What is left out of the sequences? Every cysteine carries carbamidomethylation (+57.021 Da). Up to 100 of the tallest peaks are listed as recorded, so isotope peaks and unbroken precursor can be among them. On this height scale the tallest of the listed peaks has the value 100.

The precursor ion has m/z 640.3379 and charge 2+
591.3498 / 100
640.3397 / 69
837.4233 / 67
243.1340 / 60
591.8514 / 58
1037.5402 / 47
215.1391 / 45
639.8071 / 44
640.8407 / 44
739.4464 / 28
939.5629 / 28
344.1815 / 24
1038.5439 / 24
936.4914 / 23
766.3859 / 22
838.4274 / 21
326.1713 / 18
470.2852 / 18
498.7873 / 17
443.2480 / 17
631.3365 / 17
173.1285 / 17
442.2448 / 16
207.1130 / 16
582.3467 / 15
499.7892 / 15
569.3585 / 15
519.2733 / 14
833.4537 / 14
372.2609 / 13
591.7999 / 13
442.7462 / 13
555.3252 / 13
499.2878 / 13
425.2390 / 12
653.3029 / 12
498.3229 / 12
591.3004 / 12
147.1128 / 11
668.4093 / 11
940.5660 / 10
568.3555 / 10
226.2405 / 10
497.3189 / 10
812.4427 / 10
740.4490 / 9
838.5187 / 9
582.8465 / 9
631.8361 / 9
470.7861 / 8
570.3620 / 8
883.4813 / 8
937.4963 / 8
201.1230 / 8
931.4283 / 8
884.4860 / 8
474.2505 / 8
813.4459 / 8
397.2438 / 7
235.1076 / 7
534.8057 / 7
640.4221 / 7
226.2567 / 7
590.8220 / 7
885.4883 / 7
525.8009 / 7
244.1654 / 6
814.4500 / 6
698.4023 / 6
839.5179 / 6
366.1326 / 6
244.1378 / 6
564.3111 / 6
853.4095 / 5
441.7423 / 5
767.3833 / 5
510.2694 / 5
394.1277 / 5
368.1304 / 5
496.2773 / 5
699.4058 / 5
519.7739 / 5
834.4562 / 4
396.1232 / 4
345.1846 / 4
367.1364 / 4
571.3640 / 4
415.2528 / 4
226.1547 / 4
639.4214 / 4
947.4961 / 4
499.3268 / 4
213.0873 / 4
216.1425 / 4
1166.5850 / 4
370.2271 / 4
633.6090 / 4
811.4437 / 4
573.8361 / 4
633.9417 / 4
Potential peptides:
- LETVALNS(+79.97)PKK [98%]
PTMs: phosphorylation on S8
Precursor mass error: +2.2 ppm
Cleavages seen: 8 of 10
Neutral mass: 1278.661 Da
Residues the ladder does not order: N7-S8, P9-K10
Annotation:
591.3498	precursor-H3PO4++
640.3397	precursor++
837.4233	y7+
243.1340	b2+
591.8514	precursor-H3PO4++ isotope
1037.5402	y9+
215.1391	a2+
640.8407	precursor++ isotope
739.4464	y7-H3PO4+
939.5629	y9-H3PO4+
344.1815	b3+
1038.5439	y9+ isotope
936.4914	y8+
766.3859	y6+
838.4274	y7+ isotope
326.1713	b3-H2O+
470.2852	y9-H3PO4++
443.2480	b4+
631.3365	precursor-H2O++
173.1285	internal TV-CO
519.2733	y9++
372.2609	y3+
555.3252	y5-H3PO4+
425.2390	b4-H2O+
653.3029	y5+
147.1128	y1+
668.4093	y6-H3PO4+
940.5660	y9-H3PO4+ isotope
740.4490	y7-H3PO4+ isotope
838.5187	y8-H3PO4+
631.8361	precursor-H2O++ isotope
470.7861	y9-H3PO4++ isotope
937.4963	y8+ isotope
201.1230	internal TV
534.8057	y10-H3PO4++
839.5179	y8-H3PO4+ isotope
244.1378	b2+ isotope
767.3833	y6+ isotope
510.2694	y9-H2O++
496.2773	b5-H2O+
519.7739	y9++ isotope
345.1846	b3+ isotope
415.2528	a4+
226.1547	internal PK
216.1425	a2+ isotope
1166.5850	y10+
370.2271	y7-H3PO4++

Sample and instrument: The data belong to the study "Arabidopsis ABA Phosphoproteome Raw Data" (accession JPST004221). The sample was taken from Arabidopsis thaliana. Experimental condition: strain: Col-0; genotype: wild type; material: shoot; treatment: abscisic acid (ABA); dose: 50 µM; time: 90 min; extract: phosphopeptide enrichment (HAMMOC). The protease here was trypsin. Precursors were fragmented using HCD; instrument: Q Exactive.